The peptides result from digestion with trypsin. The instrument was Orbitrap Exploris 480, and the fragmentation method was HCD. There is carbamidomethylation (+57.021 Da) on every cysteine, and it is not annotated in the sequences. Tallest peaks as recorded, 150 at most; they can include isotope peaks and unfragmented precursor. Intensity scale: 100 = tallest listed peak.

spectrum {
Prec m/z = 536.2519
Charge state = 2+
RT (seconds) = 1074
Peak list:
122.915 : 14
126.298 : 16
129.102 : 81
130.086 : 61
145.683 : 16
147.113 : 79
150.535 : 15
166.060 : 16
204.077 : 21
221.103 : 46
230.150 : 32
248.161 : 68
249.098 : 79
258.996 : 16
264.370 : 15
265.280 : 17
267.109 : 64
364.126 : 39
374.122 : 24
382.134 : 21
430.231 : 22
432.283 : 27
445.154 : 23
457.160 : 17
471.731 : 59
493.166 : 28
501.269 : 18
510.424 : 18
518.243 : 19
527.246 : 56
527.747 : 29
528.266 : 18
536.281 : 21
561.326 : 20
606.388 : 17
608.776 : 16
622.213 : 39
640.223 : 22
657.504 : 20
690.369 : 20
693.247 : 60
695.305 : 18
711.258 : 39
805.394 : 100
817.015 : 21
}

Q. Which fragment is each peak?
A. y1-H2O at 129.102, y1-NH3 at 130.086, y1 at 147.113, y2-H2O at 230.150, y2 at 248.161, b2-H2O at 249.098, b2 at 267.109, b3-H2O at 364.126, int. DEE at 374.122, b3 at 382.134, y4 at 432.283, int. DEEA at 445.154, y8^2 at 471.731, b4-H2O at 493.166, precursor-H2O^2 at 527.246, precursor-H2O^2 13C at 527.747, y5 at 561.326, b5-H2O at 622.213, b5 at 640.223, y6 at 690.369, b6-H2O at 693.247, b6 at 711.258, y7 at 805.394

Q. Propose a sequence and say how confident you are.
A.
1. EHDEEALTK (very high, 99%)

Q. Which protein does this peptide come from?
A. calcium/calmodulin-dependent protein kinase (LOC113502491, A0A7E5WIA4), residues 364 to 372.

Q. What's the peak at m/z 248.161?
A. The ion at m/z 248.161 is y2, corresponding to the last 2 residues (TK), charge 1+.

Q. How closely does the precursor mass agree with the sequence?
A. That is an error of +1.1 ppm, since the calculated m/z is 536.2513.

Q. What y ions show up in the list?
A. y1, y2, y4, y5, y6, y7 and y8.